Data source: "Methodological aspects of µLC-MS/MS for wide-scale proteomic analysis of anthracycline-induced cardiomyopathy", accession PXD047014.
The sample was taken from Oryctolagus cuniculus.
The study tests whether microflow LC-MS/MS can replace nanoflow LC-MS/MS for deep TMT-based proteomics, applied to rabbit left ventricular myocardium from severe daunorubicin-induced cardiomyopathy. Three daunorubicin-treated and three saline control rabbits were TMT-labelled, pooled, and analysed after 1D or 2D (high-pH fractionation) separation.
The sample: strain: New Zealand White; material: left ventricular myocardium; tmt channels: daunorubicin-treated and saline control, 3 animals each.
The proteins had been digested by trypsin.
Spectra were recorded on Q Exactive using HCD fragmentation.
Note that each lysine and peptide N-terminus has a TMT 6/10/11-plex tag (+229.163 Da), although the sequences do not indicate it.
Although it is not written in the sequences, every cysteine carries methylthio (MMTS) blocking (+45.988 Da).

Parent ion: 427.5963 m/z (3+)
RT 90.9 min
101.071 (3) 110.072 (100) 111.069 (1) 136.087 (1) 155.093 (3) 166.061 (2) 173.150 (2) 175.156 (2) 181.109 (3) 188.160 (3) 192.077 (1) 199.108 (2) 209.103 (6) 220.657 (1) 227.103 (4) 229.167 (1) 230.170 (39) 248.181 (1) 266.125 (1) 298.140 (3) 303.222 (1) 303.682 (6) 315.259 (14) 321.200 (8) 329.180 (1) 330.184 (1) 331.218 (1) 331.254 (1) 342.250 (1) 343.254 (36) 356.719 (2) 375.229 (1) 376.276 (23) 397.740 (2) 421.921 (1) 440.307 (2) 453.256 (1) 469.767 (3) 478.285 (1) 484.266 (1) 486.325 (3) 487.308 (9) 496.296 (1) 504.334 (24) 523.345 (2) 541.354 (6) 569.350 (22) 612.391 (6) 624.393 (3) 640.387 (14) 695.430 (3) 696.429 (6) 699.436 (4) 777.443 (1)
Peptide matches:
1. IPEAHQK 0.99
Modified residues: only the fixed ones
Formula: C52[13C]8H99N13[15N]2O15
Calculated mass: 1279.7654 Da
Precursor error: +1.3 ppm
Matched intensity: 85%
Bonds covered: 6 of 6
Observed mass: 1279.767 Da
Marked peaks: immonium H 110.072, intact tag 230.170, b1 343.254, y2 504.334, y1 376.276, b3 569.350, a1 315.259, b4 640.387, y2-NH3 487.308, y3^2+ 321.200, a3 541.354, internal AH 209.103, a4 612.391, internal PE 227.103, internal AH-CO 181.109, y6^2+ 469.767, immonium Q 101.071, internal PEA 298.140, y2-H2O 486.325, y4^2+ 356.719, internal PE-CO 199.108, b2 440.307, internal HQ 266.125, precursor-NH3^3+ 421.921, b5 777.443, b6^2+ 453.256